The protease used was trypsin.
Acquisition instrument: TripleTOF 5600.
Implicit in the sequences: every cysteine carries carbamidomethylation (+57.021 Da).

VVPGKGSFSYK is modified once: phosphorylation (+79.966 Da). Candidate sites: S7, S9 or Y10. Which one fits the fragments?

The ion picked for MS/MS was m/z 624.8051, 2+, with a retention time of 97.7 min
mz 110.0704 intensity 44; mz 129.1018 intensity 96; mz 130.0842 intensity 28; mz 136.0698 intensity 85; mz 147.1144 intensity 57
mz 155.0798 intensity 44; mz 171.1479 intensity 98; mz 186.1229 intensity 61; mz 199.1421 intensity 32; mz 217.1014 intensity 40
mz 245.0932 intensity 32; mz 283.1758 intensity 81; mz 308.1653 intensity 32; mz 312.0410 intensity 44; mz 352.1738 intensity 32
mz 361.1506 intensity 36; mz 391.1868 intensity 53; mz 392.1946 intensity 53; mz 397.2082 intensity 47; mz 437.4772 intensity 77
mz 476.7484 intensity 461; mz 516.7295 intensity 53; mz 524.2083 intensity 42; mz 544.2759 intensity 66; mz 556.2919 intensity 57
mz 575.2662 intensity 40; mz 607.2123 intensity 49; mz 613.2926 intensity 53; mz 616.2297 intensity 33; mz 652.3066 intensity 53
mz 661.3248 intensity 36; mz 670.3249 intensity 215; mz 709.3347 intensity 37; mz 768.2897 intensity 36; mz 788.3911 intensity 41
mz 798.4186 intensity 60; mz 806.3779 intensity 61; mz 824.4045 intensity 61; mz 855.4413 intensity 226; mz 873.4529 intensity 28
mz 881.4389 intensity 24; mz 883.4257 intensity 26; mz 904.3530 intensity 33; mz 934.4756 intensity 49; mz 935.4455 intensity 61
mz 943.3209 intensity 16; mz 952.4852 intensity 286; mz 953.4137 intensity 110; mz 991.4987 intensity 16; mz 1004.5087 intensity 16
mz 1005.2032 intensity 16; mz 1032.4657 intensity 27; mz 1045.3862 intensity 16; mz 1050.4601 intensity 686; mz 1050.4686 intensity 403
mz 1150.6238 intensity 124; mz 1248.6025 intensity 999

A modification at S7 accounts for y3+ at 397.2082 and y4+ at 544.2759, whereas one at S9 does not. y3+ at 397.2082 and y4+ at 544.2759: consistent with S7, not with Y10. Position of the modification: S7. Written out: VVPGKGS[Phospho]FSYK.

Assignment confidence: very strong, 99%
Peak labels:
- precursor+, 1248.6025
- y9-H3PO4++, 476.7484
- y9+, 1050.4686
- y9-H3PO4+, 952.4852
- y8-H3PO4+, 855.4413
- y6-H3PO4+, 670.3249
- y8+, 953.4137
- a2+, 171.1479
- y1-H2O+, 129.1018
- PGK internal, 283.1758
- y4+, 544.2759
- GK internal, 186.1229
- y7-H3PO4+, 798.4186
- y1+, 147.1144
- y9-H2O++, 516.7295
- y5-H3PO4+, 613.2926
- y3+, 397.2082
- PG internal, 155.0798
- y10++, 575.2662
- y6+, 768.2897
- b2+, 199.1421
- y1-NH3+, 130.0842
- y9-H2O+, 1032.4657
- b10-H3PO4+, 1004.5087